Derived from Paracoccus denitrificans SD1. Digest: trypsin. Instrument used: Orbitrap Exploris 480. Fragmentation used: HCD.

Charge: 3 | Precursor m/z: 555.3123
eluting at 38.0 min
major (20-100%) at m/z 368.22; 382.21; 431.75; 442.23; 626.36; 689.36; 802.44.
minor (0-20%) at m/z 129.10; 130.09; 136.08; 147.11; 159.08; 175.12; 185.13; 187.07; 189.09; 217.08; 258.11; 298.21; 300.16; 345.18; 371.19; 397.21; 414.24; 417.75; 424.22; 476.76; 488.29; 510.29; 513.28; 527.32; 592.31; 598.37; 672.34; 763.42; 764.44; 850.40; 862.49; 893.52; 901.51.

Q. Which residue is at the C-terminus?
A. Arginine (R).

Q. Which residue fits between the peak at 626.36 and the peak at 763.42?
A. Subtraction gives 137.06, which matches the residue mass of histidine (H) (137.06).

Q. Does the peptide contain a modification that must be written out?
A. Modifications to report: none.

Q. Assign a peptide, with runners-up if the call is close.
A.
1. RLENLHVLPTSQTR | very strong, 99%

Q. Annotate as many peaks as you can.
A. 175.12 -> y1; 592.31 -> y5; 689.36 -> y6; 345.18 -> y6^2; 802.44 -> y7; 901.51 -> y8; 513.28 -> b4; 626.36 -> b5; 763.42 -> b6; 382.21 -> b6^2; 862.49 -> b7; 431.75 -> b7^2; 488.29 -> b8^2; 672.34 -> y6-17; 598.37 -> a5; 189.09 -> int. TS

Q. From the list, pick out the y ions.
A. y1, y5, y6, y7 and y8.

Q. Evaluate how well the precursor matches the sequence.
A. Theoretical m/z 555.3128; mass error -0.9 ppm.

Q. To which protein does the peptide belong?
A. Septum site-determining protein MinD (Pden_4712, A1BB79), residues 51 to 64.